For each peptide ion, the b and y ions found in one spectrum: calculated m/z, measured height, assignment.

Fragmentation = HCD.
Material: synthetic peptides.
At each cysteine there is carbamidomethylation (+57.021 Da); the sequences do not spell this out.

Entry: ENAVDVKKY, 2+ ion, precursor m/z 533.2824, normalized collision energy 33
- 182.081		56.64 "y1"
- 244.093		51.81 "b2"
- 269.173		2.41 "y4^2"
- 310.176		71.09 "y2"
- 315.130		42.16 "b3"
- 326.687		3.61 "y5^2"
- 376.221		16.87 "y6^2"
- 411.740		18.07 "y7^2"
- 414.198		3.61 "b4"
- 438.271		47.00 "y3"
- 442.745		16.87 "b8^2"
- 468.761		15.66 "y8^2"
- 529.225		6.02 "b5"
- 537.340		38.55 "y4"
- 628.294		2.41 "b6"
- 652.366		100.00 "y5"
- 751.435		48.19 "y6"
- 822.472		39.77 "y7"
- 884.484		13.26 "b8"
- 936.515		6.02 "y8"

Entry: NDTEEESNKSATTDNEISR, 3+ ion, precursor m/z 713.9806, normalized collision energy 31
- 175.119		7.45 "y1"
- 230.077		100.00 "b2"
- 262.151		20.21 "y2"
- 331.125		25.54 "b3"
- 375.235		28.74 "y3"
- 417.701		6.38 "y7^2"
- 460.167		11.70 "b4"
- 468.225		5.32 "y8^2"
- 504.278		14.89 "y4"
- 567.731		1.06 "b10^2"
- 589.210		7.45 "b5"
- 611.307		13.83 "y11^2"
- 618.321		55.32 "y5"
- 668.329		9.58 "y12^2"
- 711.845		35.11 "y13^2"
- 718.253		3.19 "b6"
- 733.348		55.32 "y6"
- 776.366		38.31 "y14^2"
- 834.395		67.04 "y7"
- 840.887		74.46 "y15^2"
- 883.353		1.06 "b16^2"
- 905.409		69.14 "y16^2"
- 935.443		68.07 "y8"
- 955.932		96.83 "y17^2"
- 1006.480		38.31 "y9"
- 1013.446		21.28 "y18^2"
- 1093.512		59.57 "y10"
- 1134.455		3.19 "b10"
- 1205.492		6.38 "b11"
- 1221.607		5.32 "y11"
- 1422.682		2.13 "y13"

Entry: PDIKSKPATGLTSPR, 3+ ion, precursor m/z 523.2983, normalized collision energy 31
- 175.119		5.88 "y1"
- 213.087		100.00 "b2"
- 272.172		11.77 "y2"
- 326.171		20.59 "b3"
- 335.200		5.88 "b6^2"
- 359.204		14.71 "y3"
- 383.727		2.94 "b7^2"
- 419.245		17.65 "b8^2"
- 450.251		29.42 "y9^2"
- 454.266		5.88 "b4"
- 460.251		55.86 "y4"
- 469.769		14.71 "b9^2"
- 498.280		8.83 "b10^2"
- 514.298		11.77 "y10^2"
- 541.298		8.83 "b5"
- 554.822		8.83 "b11^2"
- 557.814		23.54 "y11^2"
- 573.336		20.59 "y5"
- 605.346		2.94 "b12^2"
- 621.862		50.00 "y12^2"
- 630.357		55.86 "y6"
- 669.393		14.71 "b6"
- 678.404		50.00 "y13^2"
- 731.405		44.12 "y7"
- 735.917		32.35 "y14^2"
- 802.442		17.65 "y8"
- 837.483		2.94 "b8"
- 899.495		61.77 "y9"
- 1114.621		8.83 "y11"

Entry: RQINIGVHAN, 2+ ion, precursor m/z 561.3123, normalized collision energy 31
- 133.061		14.00 "y1"
- 204.098		8.00 "y2"
- 341.157		28.00 "y3"
- 341.703		2.00 "b6^2"
- 391.238		1.00 "b7^2"
- 440.225		3.00 "y4"
- 459.767		100.00 "b8^2"
- 495.286		62.01 "b9^2"
- 497.247		7.00 "y5"
- 512.294		2.00 "b4"
- 625.378		7.00 "b5"
- 682.399		8.00 "b6"
- 781.468		72.02 "b7"
- 918.527		8.00 "b8"